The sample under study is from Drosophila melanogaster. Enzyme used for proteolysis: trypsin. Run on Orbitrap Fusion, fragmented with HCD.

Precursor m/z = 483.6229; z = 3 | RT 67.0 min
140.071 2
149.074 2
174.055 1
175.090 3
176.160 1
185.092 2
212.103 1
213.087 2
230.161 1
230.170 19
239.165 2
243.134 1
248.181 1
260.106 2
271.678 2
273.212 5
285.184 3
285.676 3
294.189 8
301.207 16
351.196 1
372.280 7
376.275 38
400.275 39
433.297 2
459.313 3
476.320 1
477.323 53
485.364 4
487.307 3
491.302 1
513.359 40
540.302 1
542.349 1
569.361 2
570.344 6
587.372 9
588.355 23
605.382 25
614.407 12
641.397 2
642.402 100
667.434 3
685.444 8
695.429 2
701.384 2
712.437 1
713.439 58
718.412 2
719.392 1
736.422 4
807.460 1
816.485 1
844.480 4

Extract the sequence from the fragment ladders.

Precursor m/z 483.6229, charge 3+, neutral mass 1447.847 Da.

y ladder, starting at 19.018 for water plus a proton, read from the C-terminus:
y1 376.275: +357.257 = K(+229.16)
y2 477.323: +101.048 = T
y3 605.382: +128.059 = Q
y4 736.422: +131.040 = M
y5 807.460: +71.038 = A
From the last y ion to the whole peptide (MH+): 641.39 = an unread stretch

b fragments, read from the N-terminus, starting with one proton (1.007):
b1 301.207: +300.200 = A with the terminal +229.16
b2 400.275: +99.068 = V
b3 513.359: +113.084 = L/I
b4 642.402: +129.043 = E
b5 713.439: +71.037 = A
b6 844.480: +131.041 = M
Final b -> MH+ less water: 586.36 = an unread stretch

So the match is (+229.16)-AVLEAMQTK(+229.16), and its mass works out to 1447.847 Da. The steps do not tell L from I, so the letters chosen there are not shown by the ladders.

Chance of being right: 0.99
Matched peaks:
- y2-H2O++, 230.161
- intact tag, 230.170
- y2++, 239.165
- LE internal, 243.134
- MQ internal, 260.106
- a1, 273.212
- y3-H2O++, 294.189
- b1, 301.207
- a2, 372.280
- y1, 376.275
- b2, 400.275
- y2-H2O, 459.313
- y2, 477.323
- a3, 485.364
- b3, 513.359
- y3-H2O, 587.372
- y3-NH3, 588.355
- y3, 605.382
- a4, 614.407
- b4, 642.402
- a5, 685.444
- b5-H2O, 695.429
- b5, 713.439
- y4-H2O, 718.412
- y4-NH3, 719.392
- y4, 736.422
- y5, 807.460
- a6, 816.485
- b6, 844.480